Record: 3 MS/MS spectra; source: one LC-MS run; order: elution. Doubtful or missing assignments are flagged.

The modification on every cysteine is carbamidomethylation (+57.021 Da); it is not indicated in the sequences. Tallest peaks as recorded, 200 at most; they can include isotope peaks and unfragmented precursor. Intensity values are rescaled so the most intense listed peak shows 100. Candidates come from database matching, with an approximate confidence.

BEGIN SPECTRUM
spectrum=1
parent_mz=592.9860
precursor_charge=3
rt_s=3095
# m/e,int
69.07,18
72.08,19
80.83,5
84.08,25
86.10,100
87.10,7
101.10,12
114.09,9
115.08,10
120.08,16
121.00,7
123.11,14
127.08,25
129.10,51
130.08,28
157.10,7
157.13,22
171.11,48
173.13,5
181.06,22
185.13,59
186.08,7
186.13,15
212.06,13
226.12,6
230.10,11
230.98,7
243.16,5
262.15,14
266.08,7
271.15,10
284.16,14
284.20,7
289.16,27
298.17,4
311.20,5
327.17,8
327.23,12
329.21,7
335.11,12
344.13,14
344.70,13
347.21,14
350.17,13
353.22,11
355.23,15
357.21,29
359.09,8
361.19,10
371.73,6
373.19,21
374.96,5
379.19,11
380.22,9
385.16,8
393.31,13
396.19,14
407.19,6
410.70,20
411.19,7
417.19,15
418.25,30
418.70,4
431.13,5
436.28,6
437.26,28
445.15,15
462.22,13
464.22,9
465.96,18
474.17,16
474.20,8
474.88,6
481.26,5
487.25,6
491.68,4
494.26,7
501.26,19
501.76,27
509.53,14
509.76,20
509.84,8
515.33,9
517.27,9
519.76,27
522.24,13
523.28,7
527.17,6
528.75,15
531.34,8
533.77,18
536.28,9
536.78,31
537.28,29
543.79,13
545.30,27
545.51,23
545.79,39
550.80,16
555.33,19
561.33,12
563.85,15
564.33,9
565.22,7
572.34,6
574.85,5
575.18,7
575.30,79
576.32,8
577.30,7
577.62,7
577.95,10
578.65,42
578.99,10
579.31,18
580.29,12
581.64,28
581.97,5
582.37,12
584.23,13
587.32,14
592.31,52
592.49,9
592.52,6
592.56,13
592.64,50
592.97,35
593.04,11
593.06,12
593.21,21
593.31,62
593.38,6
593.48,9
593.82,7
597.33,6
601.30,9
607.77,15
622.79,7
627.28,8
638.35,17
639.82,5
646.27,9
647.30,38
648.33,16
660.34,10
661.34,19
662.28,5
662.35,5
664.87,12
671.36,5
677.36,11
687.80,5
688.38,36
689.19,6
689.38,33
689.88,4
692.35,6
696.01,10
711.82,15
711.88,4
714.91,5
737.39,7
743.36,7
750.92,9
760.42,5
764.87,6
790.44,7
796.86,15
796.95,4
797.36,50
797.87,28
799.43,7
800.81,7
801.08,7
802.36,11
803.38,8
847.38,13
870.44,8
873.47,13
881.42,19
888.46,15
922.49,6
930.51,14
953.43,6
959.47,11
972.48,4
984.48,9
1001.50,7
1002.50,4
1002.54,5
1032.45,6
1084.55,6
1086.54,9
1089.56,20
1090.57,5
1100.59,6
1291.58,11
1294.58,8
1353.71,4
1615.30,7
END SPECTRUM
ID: KYDVK[Carbamyl]LNNAILAEDK
Certainty: very weak
Not ruled out: K[Carbamyl]YDVKLNNAILAEDK, very weak
The peaks do not settle the modification site.
Measured neutral mass: 1775.936 Da
Labelled peaks (top candidate): V immonium at 72.08, K-NH3 immonium at 84.08, L/I immonium at 86.10, L/I immonium iso1 at 87.10, y1-H2O at 129.10, y6++ at 344.70, a3 at 379.19, y7++ at 380.22, b3 at 407.19, y4 at 462.22, y9++ at 494.26, b8-NH3++ at 501.26, b9-H2O++ at 536.28, b9-NH3++ at 536.78, b9-NH3++ iso1 at 537.28, b9++ at 545.30, y10++ at 550.80, y5 at 575.30, precursor-NH3+++ at 587.32, b5-NH3 at 660.34, y6-NH3 at 671.36, b5 at 677.36, y6 at 688.38, y6 iso1 at 689.38, b6 at 790.44, y8 at 873.47, b8-NH3 at 1001.50, b8-NH3 iso1 at 1002.50, b9 at 1089.56, b9 iso1 at 1090.57, y10 at 1100.59, y12-NH3 at 1353.71

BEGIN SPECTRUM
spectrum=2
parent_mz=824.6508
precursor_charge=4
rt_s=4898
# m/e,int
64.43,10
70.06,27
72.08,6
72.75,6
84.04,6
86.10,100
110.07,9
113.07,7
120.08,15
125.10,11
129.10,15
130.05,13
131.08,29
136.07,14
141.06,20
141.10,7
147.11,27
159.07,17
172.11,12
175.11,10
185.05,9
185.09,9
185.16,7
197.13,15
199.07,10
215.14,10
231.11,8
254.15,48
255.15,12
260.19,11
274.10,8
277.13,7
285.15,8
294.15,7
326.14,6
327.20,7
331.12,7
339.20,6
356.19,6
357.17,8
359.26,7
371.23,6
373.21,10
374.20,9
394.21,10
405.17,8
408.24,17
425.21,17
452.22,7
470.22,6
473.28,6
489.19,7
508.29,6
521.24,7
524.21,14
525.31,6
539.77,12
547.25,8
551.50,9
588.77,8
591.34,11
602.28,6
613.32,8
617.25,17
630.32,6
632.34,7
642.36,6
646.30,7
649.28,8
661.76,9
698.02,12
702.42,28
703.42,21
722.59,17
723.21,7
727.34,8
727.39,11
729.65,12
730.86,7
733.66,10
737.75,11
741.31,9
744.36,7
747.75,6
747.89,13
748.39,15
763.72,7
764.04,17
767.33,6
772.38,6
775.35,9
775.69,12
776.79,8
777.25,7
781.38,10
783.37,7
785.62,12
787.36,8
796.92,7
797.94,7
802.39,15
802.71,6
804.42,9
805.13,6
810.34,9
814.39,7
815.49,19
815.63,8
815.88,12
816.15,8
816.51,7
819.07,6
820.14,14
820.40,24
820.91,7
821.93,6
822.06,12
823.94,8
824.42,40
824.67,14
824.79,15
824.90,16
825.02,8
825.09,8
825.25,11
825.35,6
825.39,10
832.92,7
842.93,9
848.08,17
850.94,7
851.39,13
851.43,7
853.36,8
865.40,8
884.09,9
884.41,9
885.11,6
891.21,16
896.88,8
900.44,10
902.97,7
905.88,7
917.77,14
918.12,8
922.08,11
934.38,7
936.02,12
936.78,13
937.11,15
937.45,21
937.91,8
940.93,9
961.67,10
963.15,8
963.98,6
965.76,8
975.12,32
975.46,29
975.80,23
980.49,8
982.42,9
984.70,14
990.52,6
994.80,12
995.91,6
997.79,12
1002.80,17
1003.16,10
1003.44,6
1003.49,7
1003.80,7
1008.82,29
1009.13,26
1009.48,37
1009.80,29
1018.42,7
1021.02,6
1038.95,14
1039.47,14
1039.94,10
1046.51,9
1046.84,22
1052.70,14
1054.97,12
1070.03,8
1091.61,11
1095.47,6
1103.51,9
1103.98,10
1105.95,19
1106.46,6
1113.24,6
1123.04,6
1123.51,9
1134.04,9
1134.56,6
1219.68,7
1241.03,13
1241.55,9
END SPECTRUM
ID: GTLTDGTVFDSSYDRNDPIQFELGTGQVIK plus a sodium ion in place of a proton (+21.982 Da), site not determined
Certainty: weak
Not ruled out: none
Measured neutral mass: 3294.574 Da
Labelled peaks: P immonium at 70.06, V immonium at 72.08, E-H2O immonium at 84.04, L/I immonium at 86.10, F immonium at 120.08, y1-H2O at 129.10, a2 at 131.08, Y immonium at 136.07, b2-H2O at 141.06, y1 at 147.11, b2 at 159.07, b3-H2O at 254.15, b3-H2O iso1 at 255.15, int(TDG) at 274.10, int(GQV) at 285.15, int(PIQ) at 339.20, y3 at 359.26, b4 at 373.21, y8++ at 408.24, b5-H2O at 470.22, b7 at 646.30, y7 at 702.42, b15-H2O++ at 810.34, y8 at 815.49, precursor-H2O++++ at 820.14, precursor-NH3++++ at 820.40, y23+++ at 884.09, y24+++ at 917.77, y25+++ at 936.78, y25+++ iso1 at 937.11, y25+++ iso2 at 937.45, y26+++ at 975.12, y26+++ iso1 at 975.46, y26+++ iso2 at 975.80, b18++ at 982.42, y27+++ at 1008.82, b19++ at 1038.95, y28+++ at 1046.51, y28+++ iso1 at 1046.84, y10 at 1091.61, y11 at 1219.68, b22++ at 1241.03

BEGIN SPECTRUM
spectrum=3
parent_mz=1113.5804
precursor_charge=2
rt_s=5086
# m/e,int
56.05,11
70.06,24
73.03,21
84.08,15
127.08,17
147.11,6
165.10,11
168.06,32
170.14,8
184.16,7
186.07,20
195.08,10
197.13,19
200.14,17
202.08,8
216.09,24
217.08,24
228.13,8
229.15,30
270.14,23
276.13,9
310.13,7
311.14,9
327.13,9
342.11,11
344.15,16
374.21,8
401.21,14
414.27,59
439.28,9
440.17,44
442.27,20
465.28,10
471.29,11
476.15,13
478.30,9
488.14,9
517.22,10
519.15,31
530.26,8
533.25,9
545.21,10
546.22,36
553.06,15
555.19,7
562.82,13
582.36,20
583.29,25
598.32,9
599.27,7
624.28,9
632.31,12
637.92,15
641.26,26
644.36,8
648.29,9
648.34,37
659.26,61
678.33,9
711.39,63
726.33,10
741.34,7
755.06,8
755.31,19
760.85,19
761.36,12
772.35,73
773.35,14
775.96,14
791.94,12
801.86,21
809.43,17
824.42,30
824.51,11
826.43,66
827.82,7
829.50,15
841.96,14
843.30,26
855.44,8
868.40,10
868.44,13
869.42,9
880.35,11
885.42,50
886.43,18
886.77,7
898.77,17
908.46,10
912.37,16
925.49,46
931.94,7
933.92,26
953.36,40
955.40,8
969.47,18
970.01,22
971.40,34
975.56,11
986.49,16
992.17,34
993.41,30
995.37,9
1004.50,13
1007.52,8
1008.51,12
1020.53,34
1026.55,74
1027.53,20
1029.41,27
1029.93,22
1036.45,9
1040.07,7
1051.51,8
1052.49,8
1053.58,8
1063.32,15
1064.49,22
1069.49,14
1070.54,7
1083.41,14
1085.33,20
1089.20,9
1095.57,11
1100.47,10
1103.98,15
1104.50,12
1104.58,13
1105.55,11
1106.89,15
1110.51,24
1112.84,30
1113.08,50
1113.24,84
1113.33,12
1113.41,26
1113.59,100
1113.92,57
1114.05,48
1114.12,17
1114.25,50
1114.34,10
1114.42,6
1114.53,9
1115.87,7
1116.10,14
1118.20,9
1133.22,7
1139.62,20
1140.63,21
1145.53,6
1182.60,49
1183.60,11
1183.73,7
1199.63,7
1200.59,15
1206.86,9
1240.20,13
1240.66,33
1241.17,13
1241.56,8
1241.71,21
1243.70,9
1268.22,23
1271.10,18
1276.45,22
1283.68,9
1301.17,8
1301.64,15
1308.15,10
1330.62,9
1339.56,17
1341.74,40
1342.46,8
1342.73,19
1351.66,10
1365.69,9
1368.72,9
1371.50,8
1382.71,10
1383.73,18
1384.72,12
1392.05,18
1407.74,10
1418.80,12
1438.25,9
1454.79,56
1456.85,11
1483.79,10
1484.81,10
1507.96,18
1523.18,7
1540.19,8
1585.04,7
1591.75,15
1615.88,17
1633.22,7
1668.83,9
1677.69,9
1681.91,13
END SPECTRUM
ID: [Formyl]-VDTNSNLLTTITVDEPAPGLK
Certainty: weak
Not ruled out: VDT[Formyl]NSNLLTTITVDEPAPGLK, very weak
The peaks do not settle the modification site.
Measured neutral mass: 2225.146 Da
Labelled peaks (top candidate): P immonium at 70.06, K-NH3 immonium at 84.08, b3 at 344.15, y4 at 414.27, b4-H2O at 440.17, b5 at 545.21, y6 at 582.36, b6-H2O at 641.26, b6 at 659.26, y7 at 711.39, b7-NH3 at 755.31, b7 at 772.35, b7 iso1 at 773.35, y8 at 826.43, b8-NH3 at 868.40, b8 at 885.42, b8 iso1 at 886.43, y9-NH3 at 908.46, y9 at 925.49, b9-NH3 at 969.47, b9 at 986.49, y10-H2O at 1008.51, y10 at 1026.55, b10-H2O at 1069.49, precursor-H2O++ at 1104.58, y11 at 1139.62, y11 iso1 at 1140.63, b11-H2O at 1182.60, b11-H2O iso1 at 1183.60, b11 at 1200.59, y12 at 1240.66, b12 at 1301.64, y13 at 1341.74, y13 iso1 at 1342.73, b13-H2O at 1382.71, y14 at 1454.79, y16 at 1681.91

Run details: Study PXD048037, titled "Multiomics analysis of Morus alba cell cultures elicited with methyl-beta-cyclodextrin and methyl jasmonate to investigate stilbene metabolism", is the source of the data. The biological material was derived from Morus alba. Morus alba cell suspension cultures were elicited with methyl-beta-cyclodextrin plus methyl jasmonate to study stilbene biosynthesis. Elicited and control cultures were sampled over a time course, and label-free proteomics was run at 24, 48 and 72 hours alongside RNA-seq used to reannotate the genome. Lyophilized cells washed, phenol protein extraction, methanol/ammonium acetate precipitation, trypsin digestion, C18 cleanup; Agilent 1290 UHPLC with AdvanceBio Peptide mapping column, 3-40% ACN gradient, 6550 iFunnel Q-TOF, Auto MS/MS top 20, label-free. Conditions of this sample: material: suspension culture cells; extract: total protein, phenol extraction, tryptic digest. Proteolysis was carried out with trypsin. Mass spectrometer 6550 iFunnel Q-TOF LC/MS, fragmentation CID.